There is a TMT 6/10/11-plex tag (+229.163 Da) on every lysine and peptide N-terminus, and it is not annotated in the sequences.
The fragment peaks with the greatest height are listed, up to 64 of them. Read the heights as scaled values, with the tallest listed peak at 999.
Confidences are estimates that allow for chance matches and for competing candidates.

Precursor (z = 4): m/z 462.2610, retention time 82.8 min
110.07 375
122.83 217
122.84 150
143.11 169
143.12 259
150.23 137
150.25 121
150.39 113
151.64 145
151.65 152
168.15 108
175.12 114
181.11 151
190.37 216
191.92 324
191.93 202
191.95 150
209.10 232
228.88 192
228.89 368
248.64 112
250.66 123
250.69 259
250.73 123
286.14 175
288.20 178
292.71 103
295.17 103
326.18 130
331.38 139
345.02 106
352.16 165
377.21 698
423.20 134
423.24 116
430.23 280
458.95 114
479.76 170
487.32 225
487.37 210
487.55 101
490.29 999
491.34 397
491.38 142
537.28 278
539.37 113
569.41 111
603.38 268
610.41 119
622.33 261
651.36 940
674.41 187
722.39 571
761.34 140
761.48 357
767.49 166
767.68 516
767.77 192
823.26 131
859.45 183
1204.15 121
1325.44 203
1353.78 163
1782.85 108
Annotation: imm H at 110.07; y1 at 175.12; int(AVD) at 286.14; y2 at 288.20; y5++ at 326.18; int(DVH) at 352.16; b1 at 377.21; int(DVHA) at 423.20; y7++ at 430.23; y8++ at 479.76; b2 at 490.29; y9++ at 537.28; b3-CH4SO at 539.37; b3 at 603.38; b4-CH4SO at 610.41; y11++ at 622.33; y5 at 651.36; b4 at 674.41; y6 at 722.39; y7 at 859.45
What it could be: {"M(+15.99)LLAVDVHAPHELR": "99%"}
Precursor error: +0.8 ppm; Bonds covered: 11 of 13; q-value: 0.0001; Observed mass: 1845.015 Da; Order not shown by the fragments: P10-E12

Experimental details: The sample under study is from Lacticaseibacillus rhamnosus. For digestion, trypsin was used. Tandem mass spectra were obtained by HCD.